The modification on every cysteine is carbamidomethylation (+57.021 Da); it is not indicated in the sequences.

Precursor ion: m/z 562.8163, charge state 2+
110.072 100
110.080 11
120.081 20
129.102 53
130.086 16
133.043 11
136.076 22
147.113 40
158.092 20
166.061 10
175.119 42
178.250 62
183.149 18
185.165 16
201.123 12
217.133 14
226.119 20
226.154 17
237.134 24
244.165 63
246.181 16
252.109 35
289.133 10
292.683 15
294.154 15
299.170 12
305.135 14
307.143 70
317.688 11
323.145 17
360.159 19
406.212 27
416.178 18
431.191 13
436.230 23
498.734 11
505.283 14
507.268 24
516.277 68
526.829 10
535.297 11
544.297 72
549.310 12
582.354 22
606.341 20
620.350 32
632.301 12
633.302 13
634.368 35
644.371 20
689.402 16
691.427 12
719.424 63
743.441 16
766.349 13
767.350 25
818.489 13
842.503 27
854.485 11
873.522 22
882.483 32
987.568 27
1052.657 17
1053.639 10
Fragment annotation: y1 at 147.11, y2 at 307.14, y3 at 406.21, y4 at 505.28, y6 at 689.40, y8 at 873.52, y9 at 987.57, b2 at 252.11, b3 at 323.15, b4 at 436.23, b5 at 507.27, b6 at 620.35, b7 at 719.42, b8 at 818.49, y1-H2O at 129.10, y1-NH3 at 130.09, y2-H2O at 289.13, b3-H2O at 305.14, a7 at 691.43, int. NAI at 299.17, imm H at 110.07, imm C(cam) at 133.04
Shortlist:
1. HNAIAIVVCK [very high, 99%]
Calculated monoisotopic mass: 1123.6172 Da; Mass error: +0.8 ppm; Share of listed intensity explained: 41%; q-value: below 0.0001; Protein match: SLH domain-containing protein (Moth_0320, Q2RLN5); Species: Moorella thermoacetica; Residues whose order the peaks leave open: none
Further peaks fit a co-eluting peptide: VHGVIQPIVVKPAGSGK, 3+, precursor 562.67. Ions: b2 at 237.13, b3 at 294.15, y6 at 516.28, b6 at 634.37, y7 at 644.37, y8 at 743.44

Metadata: The material is from Moorella thermoacetica ATCC 39073. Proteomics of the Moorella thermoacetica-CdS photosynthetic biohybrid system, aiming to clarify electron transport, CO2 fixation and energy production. Conditions of this sample: strain: ATCC 39073. Protein cleavage by trypsin. Instrument: Orbitrap Fusion Lumos, HCD.